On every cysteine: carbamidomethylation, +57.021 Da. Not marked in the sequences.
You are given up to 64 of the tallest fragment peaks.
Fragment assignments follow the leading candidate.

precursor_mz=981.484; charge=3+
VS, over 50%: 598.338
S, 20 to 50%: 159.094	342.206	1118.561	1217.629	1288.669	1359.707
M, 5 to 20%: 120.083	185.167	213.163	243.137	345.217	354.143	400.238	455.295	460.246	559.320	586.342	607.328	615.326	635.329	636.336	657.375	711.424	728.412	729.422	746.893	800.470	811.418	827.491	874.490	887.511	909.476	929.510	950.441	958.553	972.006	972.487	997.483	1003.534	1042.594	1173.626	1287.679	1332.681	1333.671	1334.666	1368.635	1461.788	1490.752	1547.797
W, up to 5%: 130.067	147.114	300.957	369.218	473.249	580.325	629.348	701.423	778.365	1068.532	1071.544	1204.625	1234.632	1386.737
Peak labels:
120.083 immonium F
147.114 y1
159.094 immonium W
345.217 y3
460.246 y4
559.320 y5
607.328 b6
729.422 y7
811.418 b8
929.510 y9
997.483 b10
1068.532 b11
1368.635 b14
Proposed peptides: {"HADLGIGFN[Deamidated]AANGEWVNM[Oxidation]VEAGIVDPTK": "70%", "HADLGIGFN[Deamidated]AANGEW[Oxidation]VNMVEAGIVDPTK": "15%", "anything else": "15%"}
Positional isomers that this scan does not fully resolve.
From protein: Chaperonin GroEL (groL, A0A5F0MH59); Position in protein: 468-495

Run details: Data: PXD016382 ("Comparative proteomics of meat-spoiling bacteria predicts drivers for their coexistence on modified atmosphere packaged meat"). Conditions of this sample: material: bacterial cells; medium: meat simulation medium; time: exponential growth phase. The peptides come from proteins digested with trypsin. Mass spectrometer Q Exactive HF-X, fragmentation HCD.